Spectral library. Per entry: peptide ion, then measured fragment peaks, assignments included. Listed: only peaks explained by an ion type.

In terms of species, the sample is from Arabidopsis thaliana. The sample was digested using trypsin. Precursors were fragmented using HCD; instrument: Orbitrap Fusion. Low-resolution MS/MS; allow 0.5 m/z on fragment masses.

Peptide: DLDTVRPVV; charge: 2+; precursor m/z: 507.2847
```text
Mz 201.2 Int 1000 "a2"
Mz 217.1 Int 34 "y2"
Mz 229.2 Int 166 "b2"
Mz 314.3 Int 61 "y3"
Mz 344.2 Int 43 "b3"
Mz 427.2 Int 22 "b4-H2O"
Mz 445.2 Int 31 "b4"
Mz 470.4 Int 112 "y4"
Mz 471.3 Int 39 "y4 iso1"
Mz 569.5 Int 178 "y5"
Mz 570.4 Int 55 "y5 iso1"
Mz 670.6 Int 381 "y6"
Mz 671.6 Int 122 "y6 iso1"
Mz 700.5 Int 56 "b6"
Mz 701.4 Int 23 "b6 iso1"
Mz 767.7 Int 158 "y7-H2O"
Mz 785.6 Int 954 "y7"
Mz 786.7 Int 406 "y7 iso1"
Mz 896.7 Int 26 "b8"
Mz 897.6 Int 11 "b8 iso1"
```
Match confidence: very high, 99%

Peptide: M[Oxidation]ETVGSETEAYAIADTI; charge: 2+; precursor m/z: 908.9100
```text
Mz 233.2 Int 921 "y2"
Mz 277.1 Int 600 "b2"
Mz 348.3 Int 237 "y3"
Mz 360.3 Int 545 "b3-H2O"
Mz 378.3 Int 360 "b3"
Mz 459.3 Int 452 "b4-H2O"
Mz 477.6 Int 295 "b4"
Mz 514.4 Int 225 "y5-H2O"
Mz 532.3 Int 191 "y5"
Mz 534.4 Int 197 "b5"
Mz 603.4 Int 354 "y6 or b6-H2O"
Mz 732.4 Int 381 "b7-H2O"
Mz 750.4 Int 304 "b7"
Mz 833.5 Int 201 "b8-H2O"
Mz 837.6 Int 252 "y8"
Mz 980.7 Int 297 "b9"
Mz 1033.5 Int 354 "b10-H2O"
Mz 1034.6 Int 228 "b10-H2O iso1"
Mz 1051.7 Int 1000 "b10"
Mz 1052.6 Int 380 "b10 iso1"
Mz 1214.8 Int 239 "b11"
Mz 1285.8 Int 356 "b12"
```
Match confidence: very high, 99%

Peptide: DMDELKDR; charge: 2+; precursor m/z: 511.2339
```text
Mz 219.1 Int 664 "a2"
Mz 229.1 Int 30 "b2-H2O"
Mz 247.1 Int 197 "b2"
Mz 290.2 Int 146 "y2"
Mz 362.1 Int 196 "b3"
Mz 363.2 Int 59 "b3 iso1"
Mz 388.5 Int 350 "y6²⁺"
Mz 418.4 Int 284 "y3"
Mz 419.3 Int 78 "y3 iso1"
Mz 453.7 Int 286 "y7²⁺"
Mz 491.2 Int 81 "b4"
Mz 502.6 Int 201 "precursor-H2O²⁺"
Mz 531.5 Int 398 "y4"
Mz 532.6 Int 135 "y4 iso1"
Mz 642.5 Int 84 "y5-H2O"
Mz 660.6 Int 424 "y5"
Mz 661.5 Int 146 "y5 iso1"
Mz 757.6 Int 74 "y6-H2O"
Mz 758.5 Int 86 "y6-NH3"
Mz 759.5 Int 55 "y6-NH3 iso1"
Mz 775.6 Int 1000 "y6"
Mz 776.7 Int 529 "y6 iso1"
Mz 847.6 Int 37 "b7"
```
Match confidence: very high, 99%

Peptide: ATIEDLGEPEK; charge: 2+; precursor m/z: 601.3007
```text
Mz 268.2 Int 226 "b3-H2O"
Mz 276.2 Int 131 "y2"
Mz 286.2 Int 297 "b3"
Mz 373.3 Int 830 "y3"
Mz 374.2 Int 157 "y3 iso1"
Mz 415.3 Int 126 "b4"
Mz 484.3 Int 90 "y4-H2O"
Mz 502.3 Int 161 "y4"
Mz 512.3 Int 118 "b5-H2O"
Mz 515.5 Int 181 "y9²⁺"
Mz 530.3 Int 141 "b5"
Mz 559.4 Int 365 "y5"
Mz 592.4 Int 86 "precursor-H2O²⁺"
Mz 672.4 Int 343 "y6"
Mz 673.6 Int 85 "y6 iso1"
Mz 787.6 Int 538 "y7"
Mz 788.6 Int 321 "y7 iso1"
Mz 898.6 Int 166 "y8-H2O or a9"
Mz 916.7 Int 1000 "y8"
Mz 917.6 Int 397 "y8 iso1"
Mz 1029.7 Int 431 "y9"
Mz 1030.8 Int 262 "y9 iso1"
```
Match confidence: very high, 99%